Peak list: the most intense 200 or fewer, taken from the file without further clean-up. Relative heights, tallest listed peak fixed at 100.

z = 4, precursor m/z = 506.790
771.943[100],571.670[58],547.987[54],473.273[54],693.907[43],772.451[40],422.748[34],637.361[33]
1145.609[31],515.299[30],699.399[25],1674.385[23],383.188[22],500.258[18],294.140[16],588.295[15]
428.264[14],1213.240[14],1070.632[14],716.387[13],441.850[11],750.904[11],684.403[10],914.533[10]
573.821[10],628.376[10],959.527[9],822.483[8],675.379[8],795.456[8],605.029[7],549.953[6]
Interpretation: (-17.03)-QTVAVGVIKSVDKKDPTGAK
How sure: 0.99
Other possibilities: n/a
Modified residues: cyclisation to pyroglutamate on the N-terminus; Formula: C89H154N24O29; Theoretical neutral mass: 2023.1314 Da; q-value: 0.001
Fragment annotation:
294.14  b3-H2O
383.19  b4
422.75  y8++
473.27  y5
547.99  y16+++
571.67  y17+++
588.30  y6
637.36  y12++
675.38  precursor+++
693.91  y13++
716.39  y7
771.94  y15++
772.45  y15++ isotope
959.53  y9
1145.61  y11

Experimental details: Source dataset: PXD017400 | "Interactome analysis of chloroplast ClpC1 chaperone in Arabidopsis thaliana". The sample analysed here came from Arabidopsis thaliana. Recorded for this sample: material: rosette leaf, StrepTactin affinity eluate. Enzyme used for proteolysis: trypsin. Instrument of acquisition: Q Exactive.